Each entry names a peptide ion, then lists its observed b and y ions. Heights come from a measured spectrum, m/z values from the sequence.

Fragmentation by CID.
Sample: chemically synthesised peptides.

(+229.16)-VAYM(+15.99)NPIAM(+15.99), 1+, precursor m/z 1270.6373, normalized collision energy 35
mz[1105.591] = 100 (b8)
mz[1034.554] = 39 (b7)
mz[942.406] = 9 (y8)
mz[921.470] = 6 (b6)
mz[871.369] = 2 (y7)
mz[824.417] = 41 (b5)
mz[710.374] = 12 (b4)
mz[708.305] = 1 (y6)
mz[563.339] = 10 (b3)
mz[561.270] = 2 (y5)
mz[447.227] = 3 (y4)
mz[400.276] = 4 (b2)

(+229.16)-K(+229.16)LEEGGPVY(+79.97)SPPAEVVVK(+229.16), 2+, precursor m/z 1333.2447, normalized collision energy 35
mz[1993.008] = 9 (b14)
mz[1965.977] = 2 (y16)
mz[1863.966] = 7 (b13)
mz[1836.935] = 2 (y15)
mz[1792.929] = 1 (b12)
mz[1707.892] = 29 (y14)
mz[1695.876] = 2 (b11)
mz[1650.870] = 13 (y13)
mz[1598.823] = 27 (b10)
mz[1593.849] = 16 (y12)
mz[1511.791] = 20 (b9)
mz[1496.796] = 6 (y11)
mz[1397.728] = 14 (y10)
mz[1268.761] = 44 (b8)
mz[1169.693] = 11 (b7)
mz[1154.698] = 34 (y9)
mz[1145.610] = 15 (b17++)
mz[1096.076] = 10 (b16++)
mz[1072.640] = 40 (b6)
mz[1067.666] = 100 (y8)
mz[1046.542] = 16 (b15++)
mz[1040.034] = 2 (y17++)
mz[1015.619] = 28 (b5)
mz[997.008] = 7 (b14++)
mz[983.492] = 2 (y16++)
mz[970.613] = 11 (y7)
mz[958.597] = 62 (b4)
mz[932.487] = 5 (b13++)
mz[896.968] = 1 (b12++)
mz[873.561] = 7 (y6)
mz[848.442] = 2 (b11++)
mz[829.555] = 40 (b3)
mz[802.524] = 13 (y5)
mz[799.915] = 3 (b10++)
mz[756.399] = 3 (b9++)
mz[748.902] = 1 (y11++)
mz[700.512] = 18 (b2)
mz[699.368] = 2 (y10++)
mz[673.481] = 17 (y4)
mz[587.428] = 24 (b1)
mz[574.413] = 17 (y3)
mz[475.344] = 18 (y2)
mz[376.276] = 8 (y1)

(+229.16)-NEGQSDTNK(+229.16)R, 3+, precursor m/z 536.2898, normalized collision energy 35
mz[862.494] = 2 (y5)
mz[860.395] = 37 (b6)
mz[747.467] = 1 (y4)
mz[745.368] = 2 (b5)
mz[716.875] = 15 (b9++)
mz[658.336] = 4 (b4)
mz[632.328] = 3 (y9++)
mz[567.807] = 13 (y8++)
mz[530.277] = 34 (b3)
mz[475.267] = 2 (y6++)
mz[473.256] = 9 (b2)
mz[431.751] = 3 (y5++)
mz[374.237] = 100 (y4++)
mz[344.213] = 3 (b1)
mz[323.714] = 1 (y3++)
mz[266.692] = 1 (y2++)
mz[175.119] = 4 (y1)

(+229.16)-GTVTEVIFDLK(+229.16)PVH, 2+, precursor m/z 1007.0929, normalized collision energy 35
mz[1858.109] = 4 (b13)
mz[1661.988] = 16 (b11)
mz[1526.878] = 3 (y11)
mz[1425.830] = 2 (y10)
mz[1304.730] = 6 (b10)
mz[1296.788] = 7 (y9)
mz[1197.719] = 11 (y8)
mz[1191.646] = 33 (b9)
mz[1084.635] = 10 (y7)
mz[1076.619] = 6 (b8)
mz[937.567] = 8 (y6)
mz[929.551] = 100 (b7)
mz[880.024] = 11 (b12++)
mz[864.001] = 3 (y13++)
mz[831.498] = 81 (b11++)
mz[822.540] = 44 (y5)
mz[816.466] = 22 (b6)
mz[813.477] = 2 (y12++)
mz[717.398] = 23 (b5)
mz[713.419] = 2 (y10++)
mz[709.456] = 11 (y4)
mz[588.355] = 4 (b4)
mz[487.308] = 6 (b3)
mz[388.239] = 4 (b2)
mz[352.198] = 5 (y3)

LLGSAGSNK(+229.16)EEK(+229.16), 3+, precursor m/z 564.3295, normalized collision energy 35
mz[732.907] = 100 (y10++)
mz[704.396] = 10 (y9++)
mz[660.880] = 29 (y8++)
mz[658.356] = 5 (b11++)
mz[634.361] = 13 (y3)
mz[625.361] = 60 (y7++)
mz[596.851] = 12 (y6++)
mz[593.835] = 8 (b10++)
mz[586.320] = 2 (b7)
mz[553.335] = 12 (y5++)
mz[529.314] = 18 (b9++)
mz[505.318] = 9 (y2)
mz[499.287] = 2 (b6)
mz[496.313] = 8 (y4++)
mz[442.266] = 6 (b5)
mz[376.276] = 7 (y1)
mz[371.229] = 3 (b4)
mz[284.197] = 2 (b3)
mz[227.175] = 7 (b2)

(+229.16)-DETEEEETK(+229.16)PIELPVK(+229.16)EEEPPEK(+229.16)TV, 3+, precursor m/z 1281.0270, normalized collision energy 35
mz[1953.131] = 4 (y13)
mz[1888.943] = 13 (b12)
mz[1840.047] = 18 (y12)
mz[1811.974] = 1 (b23++)
mz[1759.900] = 4 (b11)
mz[1748.942] = 5 (y24++)
mz[1742.994] = 3 (y11)
mz[1684.421] = 4 (y23++)
mz[1646.816] = 1 (b10)
mz[1643.926] = 7 (y10)
mz[1633.897] = 9 (y22++)
mz[1569.375] = 2 (y21++)
mz[1549.763] = 28 (b9)
mz[1520.297] = 2 (b20++)
mz[1504.854] = 9 (y20++)
mz[1471.771] = 100 (b19++)
mz[1440.333] = 8 (y19++)
mz[1407.249] = 28 (b18++)
mz[1375.812] = 18 (y18++)
mz[1342.728] = 9 (b17++)
mz[1325.288] = 5 (y17++)
mz[1286.668] = 3 (y9)
mz[1192.505] = 8 (b8)
mz[1157.625] = 12 (y8)
mz[1146.659] = 27 (y16++)
mz[1099.578] = 7 (b15++)
mz[1098.132] = 2 (y15++)
mz[1091.458] = 14 (b7)
mz[1050.043] = 3 (b14++)
mz[1041.590] = 10 (y14++)
mz[1028.583] = 10 (y7)
mz[1001.517] = 23 (b13++)
mz[977.069] = 12 (y13++)
mz[962.415] = 10 (b6)
mz[944.975] = 25 (b12++)
mz[920.527] = 37 (y12++)
mz[899.540] = 97 (y6)
mz[880.454] = 6 (b11++)
mz[872.001] = 3 (y11++)
mz[833.373] = 9 (b5)
mz[823.912] = 3 (b10++)
mz[822.466] = 8 (y10++)
mz[802.487] = 10 (y5)
mz[775.385] = 20 (b9++)
mz[705.434] = 4 (y4)
mz[704.330] = 7 (b4)
mz[576.392] = 9 (y3)
mz[575.287] = 4 (b3)
mz[474.240] = 3 (b2)

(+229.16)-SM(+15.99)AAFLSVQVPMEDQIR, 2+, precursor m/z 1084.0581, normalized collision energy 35
mz[1632.841] = 1 (y14)
mz[1561.804] = 2 (y13)
mz[1414.736] = 3 (y12)
mz[1301.652] = 6 (y11)
mz[1279.692] = 6 (b10)
mz[1214.620] = 3 (y10)
mz[1180.623] = 3 (b9)
mz[1115.551] = 3 (y9)
mz[1052.565] = 100 (b8)
mz[987.493] = 4 (y8)
mz[953.496] = 2 (b7)
mz[888.424] = 15 (y7)
mz[866.464] = 3 (b6)
mz[753.380] = 3 (b5)
mz[606.312] = 1 (b4)
mz[558.279] = 1 (y9++)
mz[531.289] = 2 (y4)
mz[416.262] = 3 (y3)

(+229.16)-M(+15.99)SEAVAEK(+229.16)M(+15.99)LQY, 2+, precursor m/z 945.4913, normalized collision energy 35
mz[1127.597] = 20 (y7)
mz[927.517] = 20 (y5)
mz[854.954] = 100 (b11++)
mz[790.925] = 40 (b10++)

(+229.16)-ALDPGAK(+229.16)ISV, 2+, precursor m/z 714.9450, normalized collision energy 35
mz[1128.683] = 3 (y9)
mz[1015.599] = 5 (y8)
mz[900.572] = 98 (y7)
mz[803.519] = 2 (y6)
mz[754.430] = 1 (b6)
mz[746.497] = 2 (y5)
mz[683.393] = 2 (b5)
mz[675.460] = 3 (y4)
mz[656.405] = 11 (b9++)
mz[612.889] = 15 (b8++)
mz[556.347] = 9 (b7++)
mz[529.318] = 100 (b3)
mz[414.291] = 7 (b2)
mz[301.207] = 8 (b1)

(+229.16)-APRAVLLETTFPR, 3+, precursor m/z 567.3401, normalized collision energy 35
mz[1428.841] = 1 (b11)
mz[1281.773] = 4 (b10)
mz[1180.725] = 1 (b9)
mz[1146.652] = 13 (y10)
mz[1079.677] = 3 (b8)
mz[1075.615] = 8 (y9)
mz[976.546] = 20 (y8)
mz[950.635] = 3 (b7)
mz[863.462] = 41 (y7)
mz[837.551] = 5 (b6)
mz[763.451] = 18 (b12++)
mz[750.378] = 62 (y6)
mz[724.467] = 5 (b5)
mz[714.924] = 75 (b11++)
mz[700.406] = 51 (y12++)
mz[651.880] = 1 (y11++)
mz[641.390] = 97 (b10++)
mz[621.336] = 100 (y5)
mz[590.866] = 34 (b9++)
mz[573.830] = 1 (y10++)
mz[554.361] = 4 (b3)
mz[540.342] = 82 (b8++)
mz[538.311] = 5 (y9++)
mz[520.288] = 26 (y4)
mz[488.777] = 3 (y8++)
mz[475.821] = 29 (b7++)
mz[419.240] = 33 (y3)
mz[398.260] = 3 (b2)
mz[362.737] = 13 (b5++)
mz[313.203] = 11 (b4++)
mz[301.207] = 21 (b1)
mz[277.684] = 45 (b3++)
mz[272.172] = 17 (y2)
mz[175.119] = 7 (y1)

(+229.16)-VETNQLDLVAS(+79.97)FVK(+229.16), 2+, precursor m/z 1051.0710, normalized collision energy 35
mz[1725.866] = 7 (b13)
mz[1643.861] = 3 (y12)
mz[1626.798] = 1 (b12)
mz[1542.813] = 2 (y11)
mz[1428.770] = 2 (y10)
mz[1312.731] = 9 (b10)
mz[1300.712] = 5 (y9)
mz[1241.694] = 21 (b9)
mz[1187.627] = 4 (y8)
mz[1142.625] = 15 (b8)
mz[1072.600] = 10 (y7)
mz[1029.541] = 100 (b7)
mz[959.516] = 15 (y6)
mz[914.514] = 16 (b6)
mz[886.955] = 11 (y13++)
mz[860.448] = 10 (y5)
mz[822.434] = 11 (y12++)
mz[801.430] = 7 (b5)
mz[789.411] = 11 (y4)
mz[771.910] = 2 (y11++)
mz[714.889] = 11 (y10++)
mz[673.372] = 5 (b4)
mz[650.859] = 4 (y9++)
mz[622.413] = 10 (y3)
mz[594.317] = 2 (y8++)
mz[559.329] = 4 (b3)
mz[536.804] = 2 (y7++)
mz[475.344] = 5 (y2)
mz[458.281] = 8 (b2)
mz[376.276] = 28 (y1)
mz[329.239] = 3 (b1)